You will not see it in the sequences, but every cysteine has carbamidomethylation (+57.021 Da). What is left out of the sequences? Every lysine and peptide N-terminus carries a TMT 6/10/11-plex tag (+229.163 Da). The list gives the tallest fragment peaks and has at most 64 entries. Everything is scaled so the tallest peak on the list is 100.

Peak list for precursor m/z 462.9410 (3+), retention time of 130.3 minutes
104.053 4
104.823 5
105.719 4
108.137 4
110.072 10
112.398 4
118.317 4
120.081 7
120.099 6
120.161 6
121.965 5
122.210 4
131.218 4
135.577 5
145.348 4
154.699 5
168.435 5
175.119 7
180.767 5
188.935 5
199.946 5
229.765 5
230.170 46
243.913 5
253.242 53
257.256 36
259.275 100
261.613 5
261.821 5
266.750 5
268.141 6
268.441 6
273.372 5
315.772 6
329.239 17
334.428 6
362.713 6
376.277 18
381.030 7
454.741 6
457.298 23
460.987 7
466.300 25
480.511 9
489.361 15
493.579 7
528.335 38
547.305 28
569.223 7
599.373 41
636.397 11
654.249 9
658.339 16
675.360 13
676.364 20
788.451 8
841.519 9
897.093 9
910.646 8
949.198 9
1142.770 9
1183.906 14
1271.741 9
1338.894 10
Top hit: VQAAIQMIQR [confident, 99%]
Precursor mass error: -0.3 ppm
Backbone bonds with an ion: 7 of 9
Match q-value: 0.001
Source protein: Far upstream element-binding protein (MGAL_10B027877, A0A8B6FWW3)
Residues: 357-366
Stretches of unproven order: M7-Q9
Explained peaks:
104.053 4 imm M
104.823 5 unknown
105.719 4 unknown
108.137 4 unknown
110.072 10 unknown
112.398 4 unknown
118.317 4 unknown
120.081 7 unknown
120.099 6 unknown
120.161 6 unknown
121.965 5 unknown
122.210 4 unknown
131.218 4 unknown
135.577 5 unknown
145.348 4 unknown
154.699 5 unknown
168.435 5 unknown
175.119 7 y1
180.767 5 unknown
188.935 5 unknown
199.946 5 unknown
229.765 5 unknown
230.170 46 intact tag
243.913 5 unknown
253.242 53 unknown
257.256 36 unknown
259.275 100 unknown
261.613 5 unknown
261.821 5 unknown
266.750 5 unknown
268.141 6 unknown
268.441 6 unknown
273.372 5 unknown
315.772 6 unknown
329.239 17 b1
334.428 6 unknown
362.713 6 unknown
376.277 18 unknown
381.030 7 unknown
454.741 6 unknown
457.298 23 b2
460.987 7 unknown
466.300 25 unknown
480.511 9 unknown
489.361 15 unknown
493.579 7 unknown
528.335 38 b3
547.305 28 y4
569.223 7 unknown
599.373 41 b4
636.397 11 unknown
654.249 9 unknown
658.339 16 y5-NH3
675.360 13 y5
676.364 20 unknown
788.451 8 y6
841.519 9 unknown
897.093 9 unknown
910.646 8 unknown
949.198 9 unknown
1142.770 9 unknown
1183.906 14 unknown
1271.741 9 unknown
1338.894 10 unknown

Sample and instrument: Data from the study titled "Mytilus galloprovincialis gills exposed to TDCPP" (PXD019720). The sample under study is from Mytilus galloprovincialis. Sample details: run type: fraction series; material: gills; mixed conditions: control, solvent control (acetone) and TDCPP 10 µg/L at 7 and 28 days; extract: high pH reversed-phase peptide fraction; fraction: fraction 8. For digestion, trypsin was used. MS used: LTQ Orbitrap Elite.